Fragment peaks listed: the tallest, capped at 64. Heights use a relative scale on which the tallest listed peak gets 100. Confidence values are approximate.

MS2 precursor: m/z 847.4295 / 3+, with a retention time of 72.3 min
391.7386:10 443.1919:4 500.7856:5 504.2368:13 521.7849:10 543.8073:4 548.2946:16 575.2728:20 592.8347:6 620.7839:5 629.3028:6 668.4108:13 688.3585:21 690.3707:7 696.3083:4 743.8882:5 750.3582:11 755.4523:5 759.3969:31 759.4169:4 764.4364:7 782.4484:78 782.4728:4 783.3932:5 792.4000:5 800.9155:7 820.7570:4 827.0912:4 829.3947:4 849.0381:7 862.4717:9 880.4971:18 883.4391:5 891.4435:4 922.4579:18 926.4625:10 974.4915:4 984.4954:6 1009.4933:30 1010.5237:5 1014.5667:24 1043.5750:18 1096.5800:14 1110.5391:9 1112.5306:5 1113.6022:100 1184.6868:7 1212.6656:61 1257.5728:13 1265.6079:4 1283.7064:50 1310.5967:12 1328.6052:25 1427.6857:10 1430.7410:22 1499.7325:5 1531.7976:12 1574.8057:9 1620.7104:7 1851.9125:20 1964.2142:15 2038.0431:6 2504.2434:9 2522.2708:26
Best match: RLPSLTNPYAVAM[+15.9949]TSYALANENK (confidence 0.99)
PTMs: oxidation on M13 | Chemical formula: C111H178N30O36S | Calculated monoisotopic mass: 2539.2741 Da | Error: -2.9 ppm | Share of listed intensity explained: 67% | Backbone bonds with an ion: 13 of 22 | Neutral mass: 2539.267 Da | Order not shown by the fragments: R1-T6, P8-Y9, N20-K23
Explained peaks:
391.7386 10 n/a
443.1919 4 n/a
500.7856 5 n/a
504.2368 13 y4
521.7849 10 b9 2+
543.8073 4 n/a
548.2946 16 b10-H2O 2+
575.2728 20 y5
592.8347 6 n/a
620.7839 5 y11-NH3 2+
629.3028 6 n/a
668.4108 13 b6
688.3585 21 y6
690.3707 7 n/a
696.3083 4 n/a
743.8882 5 n/a
750.3582 11 n/a
755.4523 5 n/a
759.3969 31 y7
759.4169 4 n/a
764.4364 7 b7-H2O
782.4484 78 b7
782.4728 4 n/a
783.3932 5 n/a
792.4000 5 n/a
800.9155 7 b15-H2O 2+
820.7570 4 n/a
827.0912 4 n/a
829.3947 4 n/a
849.0381 7 n/a
862.4717 9 b8-NH3
880.4971 18 n/a
883.4391 5 n/a
891.4435 4 b16 2+
922.4579 18 y8
926.4625 10 n/a
974.4915 4 b18-H2O 2+
984.4954 6 n/a
1009.4933 30 y9
1010.5237 5 n/a
1014.5667 24 n/a
1043.5750 18 n/a
1096.5800 14 b10-NH3
1110.5391 9 y10
1112.5306 5 n/a
1113.6022 100 b10
1184.6868 7 n/a
1212.6656 61 b11
1257.5728 13 y11
1265.6079 4 n/a
1283.7064 50 b12
1310.5967 12 y12-H2O
1328.6052 25 y12
1427.6857 10 y13
1430.7410 22 b13
1499.7325 5 n/a
1531.7976 12 b14
1574.8057 9 n/a
1620.7104 7 n/a
1851.9125 20 n/a
1964.2142 15 n/a
2038.0431 6 n/a
2504.2434 9 n/a
2522.2708 26 n/a

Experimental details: Cleavage enzyme: trypsin. The experiment used timsTOF Pro as its mass spectrometer.